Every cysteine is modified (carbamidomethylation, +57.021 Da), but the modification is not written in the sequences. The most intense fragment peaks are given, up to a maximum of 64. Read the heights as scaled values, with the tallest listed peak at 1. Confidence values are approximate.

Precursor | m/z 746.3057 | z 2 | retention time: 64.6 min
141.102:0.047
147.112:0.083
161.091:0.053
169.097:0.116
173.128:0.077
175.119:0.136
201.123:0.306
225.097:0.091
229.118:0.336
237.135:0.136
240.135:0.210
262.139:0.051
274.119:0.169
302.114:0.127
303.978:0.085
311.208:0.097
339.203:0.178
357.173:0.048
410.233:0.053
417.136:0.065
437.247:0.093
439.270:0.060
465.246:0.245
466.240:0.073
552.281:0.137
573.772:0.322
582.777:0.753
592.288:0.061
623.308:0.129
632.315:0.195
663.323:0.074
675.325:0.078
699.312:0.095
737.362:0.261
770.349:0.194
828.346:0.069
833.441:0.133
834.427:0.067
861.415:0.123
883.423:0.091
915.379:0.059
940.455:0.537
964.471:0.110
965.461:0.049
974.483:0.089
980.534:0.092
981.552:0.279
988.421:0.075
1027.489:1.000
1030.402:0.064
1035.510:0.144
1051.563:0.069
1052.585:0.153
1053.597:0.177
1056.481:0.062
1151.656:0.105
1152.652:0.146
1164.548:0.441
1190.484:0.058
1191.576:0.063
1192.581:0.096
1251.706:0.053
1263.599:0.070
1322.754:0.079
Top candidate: DWDSPYSHDLDAA, probability 50%; or other, probability 50%
Measured neutral mass: 1490.597 Da
Assigned peaks:
ion	m/z
y2	161.09
y9	988.42
y11	1190.48
b2	302.11
b3	417.14
a2	274.12

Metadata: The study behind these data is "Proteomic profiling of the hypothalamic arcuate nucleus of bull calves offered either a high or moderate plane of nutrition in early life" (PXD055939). Biological source: Bos taurus. Sample conditions: material: hypothalamic arcuate nucleus. The proteins were cleaved with trypsin. Recorded with HCD fragmentation (instrument: Q Exactive HF).